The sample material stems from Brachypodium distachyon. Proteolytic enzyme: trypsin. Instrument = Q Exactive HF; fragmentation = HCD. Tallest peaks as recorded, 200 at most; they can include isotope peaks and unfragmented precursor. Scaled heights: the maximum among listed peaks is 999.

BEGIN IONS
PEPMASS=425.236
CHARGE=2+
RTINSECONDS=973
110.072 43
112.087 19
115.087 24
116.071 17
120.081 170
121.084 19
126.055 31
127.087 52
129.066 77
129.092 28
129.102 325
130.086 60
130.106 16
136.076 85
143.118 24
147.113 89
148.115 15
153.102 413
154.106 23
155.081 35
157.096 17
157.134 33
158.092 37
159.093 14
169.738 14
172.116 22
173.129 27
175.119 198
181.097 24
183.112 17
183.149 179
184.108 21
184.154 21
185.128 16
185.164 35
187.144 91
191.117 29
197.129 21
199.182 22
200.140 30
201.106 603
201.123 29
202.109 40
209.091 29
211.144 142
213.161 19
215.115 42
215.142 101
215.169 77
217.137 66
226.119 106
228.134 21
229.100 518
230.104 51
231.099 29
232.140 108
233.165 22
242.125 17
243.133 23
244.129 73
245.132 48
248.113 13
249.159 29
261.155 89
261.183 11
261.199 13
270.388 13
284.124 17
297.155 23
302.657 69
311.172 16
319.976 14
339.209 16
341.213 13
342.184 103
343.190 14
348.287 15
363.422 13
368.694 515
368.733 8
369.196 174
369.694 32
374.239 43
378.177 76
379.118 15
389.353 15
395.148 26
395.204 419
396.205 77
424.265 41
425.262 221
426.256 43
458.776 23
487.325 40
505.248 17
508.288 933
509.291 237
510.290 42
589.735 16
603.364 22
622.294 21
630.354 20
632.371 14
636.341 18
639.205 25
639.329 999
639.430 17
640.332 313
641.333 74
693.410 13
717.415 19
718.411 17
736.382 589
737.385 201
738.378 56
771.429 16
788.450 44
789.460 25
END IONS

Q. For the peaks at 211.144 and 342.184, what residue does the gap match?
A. Gap of 131.040 observed, consistent with residue mass 131.040 for methionine (M).

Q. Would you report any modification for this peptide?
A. Negative.

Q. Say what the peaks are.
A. y1 +R = 175.119 | y2 +G = 232.140 | y3 +Y = 395.204 | y4 +I = 508.288 | y5 +M = 639.329 | y6 +P = 736.382 | y6^2+ = 368.694 | b2 +IP = 211.144 | b3 +M = 342.184 | y1-NH3 = 158.092 | y2-NH3 = 215.115 | y3-NH3 = 378.177 | a2 = 183.149 | internal-PM-CO = 201.106 | internal-MI-CO = 217.137 | internal-PM = 229.100 | internal-MI = 245.132 | internal-PMIY = 505.248 | R-NH3 immonium = 112.087 | Y immonium = 136.076 | a2 M+1 = 184.154 | internal-PM-CO M+1 = 202.109 | internal-PM M+1 = 230.104 | b3 M+1 = 343.190 | y6^2+ M+1 = 369.196 | y6^2+ M+2 = 369.694 | y3 M+1 = 396.205 | y4 M+1 = 509.291 | y4 M+2 = 510.290 | y5 M+1 = 640.332 | y5 M+2 = 641.333 | y6 M+1 = 737.385

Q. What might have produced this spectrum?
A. {"IPMIYGR": "99%"}

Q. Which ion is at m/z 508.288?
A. The ion observed at m/z 508.288 is y4. It represents the last 4 residues (IYGR), charge 1+.

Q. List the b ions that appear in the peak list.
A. b2 and b3.

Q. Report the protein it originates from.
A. L-ascorbate peroxidase (LOC100826086, I1ITX3), residues 149 to 155.

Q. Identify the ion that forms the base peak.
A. m/z 639.329 is identified as y5, representing the last 5 residues (MIYGR), charge 1+.